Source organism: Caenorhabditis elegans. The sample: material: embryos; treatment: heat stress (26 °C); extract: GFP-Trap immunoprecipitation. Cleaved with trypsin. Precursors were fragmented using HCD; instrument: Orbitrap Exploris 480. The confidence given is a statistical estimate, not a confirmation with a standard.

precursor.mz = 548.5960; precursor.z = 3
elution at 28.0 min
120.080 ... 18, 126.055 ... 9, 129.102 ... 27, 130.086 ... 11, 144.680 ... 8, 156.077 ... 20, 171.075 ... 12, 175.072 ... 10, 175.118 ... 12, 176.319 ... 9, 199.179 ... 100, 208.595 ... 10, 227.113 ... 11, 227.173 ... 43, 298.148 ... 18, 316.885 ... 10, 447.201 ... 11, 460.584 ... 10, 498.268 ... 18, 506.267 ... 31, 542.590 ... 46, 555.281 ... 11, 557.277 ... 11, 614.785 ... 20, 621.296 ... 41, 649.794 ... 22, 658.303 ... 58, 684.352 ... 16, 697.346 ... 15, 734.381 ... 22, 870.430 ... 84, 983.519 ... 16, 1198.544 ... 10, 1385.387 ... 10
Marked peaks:
- 175.12: y1
- 506.27: y4
- 621.30: y5
- 734.38: y6
- 557.28: y9^2
- 614.79: y10^2
- 658.30: y11^2
- 649.79: y11-NH3^2
- 542.59: parent-H2O^3
- 120.08: imm(F)
Best match: QSISDQNHIDFSPR
Confidence: firm
PTMs: none
Calculated mass: 1642.7699 Da
Precursor error: -2.3 ppm
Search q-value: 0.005
From protein: Golgi apparatus protein 1 homolog (F14E5.2, Q19459)
Location: 936-949
Taxon: Caenorhabditis elegans
Order taken from the database: Q1-I3, Q6-H8, F11-P13